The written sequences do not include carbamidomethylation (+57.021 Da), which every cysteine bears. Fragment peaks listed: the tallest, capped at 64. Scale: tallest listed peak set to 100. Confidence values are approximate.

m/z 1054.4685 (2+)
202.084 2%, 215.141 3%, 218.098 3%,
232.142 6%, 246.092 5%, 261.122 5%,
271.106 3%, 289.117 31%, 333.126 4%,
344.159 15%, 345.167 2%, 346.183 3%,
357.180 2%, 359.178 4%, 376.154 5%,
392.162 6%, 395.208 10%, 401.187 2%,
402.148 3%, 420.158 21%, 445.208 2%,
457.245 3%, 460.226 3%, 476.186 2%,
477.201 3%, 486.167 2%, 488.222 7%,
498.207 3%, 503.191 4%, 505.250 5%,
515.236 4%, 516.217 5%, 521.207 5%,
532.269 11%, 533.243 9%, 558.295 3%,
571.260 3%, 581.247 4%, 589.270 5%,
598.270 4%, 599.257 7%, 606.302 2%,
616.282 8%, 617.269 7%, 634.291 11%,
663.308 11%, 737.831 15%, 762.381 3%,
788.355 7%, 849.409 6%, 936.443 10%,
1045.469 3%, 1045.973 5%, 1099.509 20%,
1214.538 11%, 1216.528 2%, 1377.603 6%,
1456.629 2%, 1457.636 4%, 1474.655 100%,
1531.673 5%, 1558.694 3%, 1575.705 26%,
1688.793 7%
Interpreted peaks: y2 +GR 232.142 | y3 +Y 395.208 | y4 +H 532.269 | y5 +M 663.308 | y6 +V 762.381 | y7 +S 849.409 | y8 +S 936.443 | y9 +Y 1099.509 | y10 +D 1214.538 | y11 +Y 1377.603 | y12 +P 1474.655 | y12²⁺ 737.831 | y13 +T 1575.705 | y13²⁺ 788.355 | y14 +L 1688.793 | b3 +SSN 289.117 | b4 +M 420.158 | b5 +L 533.243 | b6 +T 634.291 | y10-NH3²⁺ 599.257 | y12-NH3 1457.636 | b3-H2O 271.106 | b4-H2O 402.148 | b5-H2O 515.236 | b5-NH3 516.217 | b6-H2O 616.282 | b6-NH3 617.269 | a3 261.122 | a4 392.162 | a5 505.250 | precursor-H2O²⁺ 1045.469 | internal-SN 202.084 | internal-LT 215.141 | internal-NM-CO 218.098 | internal-NM 246.092 | internal-SNM 333.126 | internal-MLT 346.183 | internal-NML 359.178 | internal-PYD 376.154 | internal-NMLT 460.226 | internal-TPYD 477.201 | precursor-H2O²⁺ 13C 1045.973
Best hit: SSNMLTPYDYSSVMHYGR
ID confidence: confident, 99%
Modifications: none | Theoretical neutral mass: 2106.9139 Da | Intensity explained: 84% | Bonds covered: 14 of 17 | Source protein: Astacin-like metalloendopeptidase (ASTL, Q6HA08) | Position in protein: 223-240 | Protein's organism: Homo sapiens | Neutral mass: 2106.922 Da | Residues the ladder does not order: S1-N3, G17-R18

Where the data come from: The sample is from Homo sapiens. Fragmentation technique: HCD.